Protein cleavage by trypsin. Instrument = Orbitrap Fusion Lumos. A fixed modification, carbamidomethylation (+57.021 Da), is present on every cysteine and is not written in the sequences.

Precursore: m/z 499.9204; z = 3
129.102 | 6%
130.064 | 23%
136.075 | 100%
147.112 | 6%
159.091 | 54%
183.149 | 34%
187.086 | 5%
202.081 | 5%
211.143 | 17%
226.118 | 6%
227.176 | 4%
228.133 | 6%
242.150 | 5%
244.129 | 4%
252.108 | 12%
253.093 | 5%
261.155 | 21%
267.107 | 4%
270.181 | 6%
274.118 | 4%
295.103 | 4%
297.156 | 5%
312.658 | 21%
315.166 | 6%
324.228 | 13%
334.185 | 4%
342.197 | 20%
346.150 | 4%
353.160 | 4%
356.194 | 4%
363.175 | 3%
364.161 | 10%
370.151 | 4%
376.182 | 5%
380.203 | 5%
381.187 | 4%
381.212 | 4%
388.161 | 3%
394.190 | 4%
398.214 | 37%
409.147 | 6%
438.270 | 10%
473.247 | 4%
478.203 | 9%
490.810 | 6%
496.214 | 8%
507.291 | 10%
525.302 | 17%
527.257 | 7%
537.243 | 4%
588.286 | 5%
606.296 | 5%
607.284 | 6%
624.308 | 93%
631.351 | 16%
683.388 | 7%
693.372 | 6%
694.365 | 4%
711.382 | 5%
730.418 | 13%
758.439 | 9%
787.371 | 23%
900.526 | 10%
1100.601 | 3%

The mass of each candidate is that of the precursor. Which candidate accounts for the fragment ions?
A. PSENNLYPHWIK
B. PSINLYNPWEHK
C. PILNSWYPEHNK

Answer C: PILNSWYPEHNK. Matched fragment ions of the b and y series: 1 for A, 2 for B and 13 for C.

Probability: 99%
Assigned peaks: 147.112 = y1 | 261.155 = y2 | 398.214 = y3 | 527.257 = y4 | 624.308 = y5 | 312.658 = y5²⁺ | 787.371 = y6 | 394.190 = y6²⁺ | 211.143 = b2 | 324.228 = b3 | 438.270 = b4 | 525.302 = b5 | 711.382 = b6 | 129.102 = y1-H2O | 244.129 = y2-NH3 | 380.203 = y3-H2O | 381.187 = y3-NH3 | 606.296 = y5-H2O | 607.284 = y5-NH3 | 507.291 = b5-H2O | 693.372 = b6-H2O | 183.149 = a2 | 683.388 = a6 | 202.081 = NS internal | 227.176 = IL internal | 228.133 = LN internal | 252.108 = HN internal | 267.107 = EH internal | 274.118 = SW internal | 297.156 = LNS-H2O internal | 315.166 = LNS internal | 346.150 = PEH-H2O internal | 364.161 = PEH internal | 370.151 = NSW-H2O internal | 388.161 = NSW internal | 478.203 = PEHN internal | 136.075 = immonium Y | 159.091 = immonium W